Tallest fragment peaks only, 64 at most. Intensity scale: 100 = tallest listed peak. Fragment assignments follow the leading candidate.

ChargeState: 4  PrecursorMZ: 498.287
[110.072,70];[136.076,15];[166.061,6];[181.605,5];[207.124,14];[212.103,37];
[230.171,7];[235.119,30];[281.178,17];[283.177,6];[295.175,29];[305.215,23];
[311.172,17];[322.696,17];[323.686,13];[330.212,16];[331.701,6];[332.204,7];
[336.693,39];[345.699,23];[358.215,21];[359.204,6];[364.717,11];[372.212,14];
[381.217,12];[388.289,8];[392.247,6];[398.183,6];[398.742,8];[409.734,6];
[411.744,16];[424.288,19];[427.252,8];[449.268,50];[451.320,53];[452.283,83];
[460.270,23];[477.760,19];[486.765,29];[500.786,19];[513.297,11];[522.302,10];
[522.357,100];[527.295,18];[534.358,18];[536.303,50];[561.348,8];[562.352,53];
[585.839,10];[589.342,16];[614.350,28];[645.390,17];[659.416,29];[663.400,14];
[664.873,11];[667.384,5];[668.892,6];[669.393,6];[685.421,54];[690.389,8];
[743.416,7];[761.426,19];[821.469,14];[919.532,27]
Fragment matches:
| m/z | ion |
|---|---|
| 451.32 | y1 |
| 522.36 | y2 |
| 685.42 | y3 |
| 411.74 | y4^2 |
| 919.53 | y5 |
| 460.27 | y5^2 |
| 452.28 | b1 |
| 589.34 | b2 |
| 295.18 | b2^2 |
| 690.39 | b3 |
| 345.70 | b3^2 |
| 761.43 | b4 |
| 381.22 | b4^2 |
| 486.77 | b6^2 |
| 536.30 | b7^2 |
| 336.69 | b3-18^2 |
| 743.42 | b4-18 |
| 372.21 | b4-18^2 |
| 477.76 | b6-18^2 |
| 527.30 | b7-18^2 |
| 424.29 | a1 |
| 561.35 | a2 |
| 207.12 | internal PH-28 |
| 212.10 | internal PN |
| 235.12 | internal PH |
| 311.17 | internal PNV |
| 398.18 | internal PHY |
| 110.07 | imm H |
| 136.08 | imm Y |
| 305.22 | tag ion |
Putative peptide: (+304.21)-FHTAPNVPHYAK(+304.21), probability 99%
Chemical formula: C81[13C]14H142N20[15N]4O22; Theoretical neutral mass: 1989.1082 Da; Neutral mass: 1989.119 Da; Termini: one end was not made by the enzyme

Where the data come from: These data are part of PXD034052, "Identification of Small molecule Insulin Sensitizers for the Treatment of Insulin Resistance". The origin of the sample is Mus musculus. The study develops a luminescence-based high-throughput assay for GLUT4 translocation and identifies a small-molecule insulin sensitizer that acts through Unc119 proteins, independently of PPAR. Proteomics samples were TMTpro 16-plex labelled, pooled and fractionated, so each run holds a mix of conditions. Sample conditions: multiplex: pooled TMTpro-16plex channels of mixed experimental conditions. Peptides were generated by digestion with trypsin. These are HCD spectra acquired on Orbitrap Eclipse.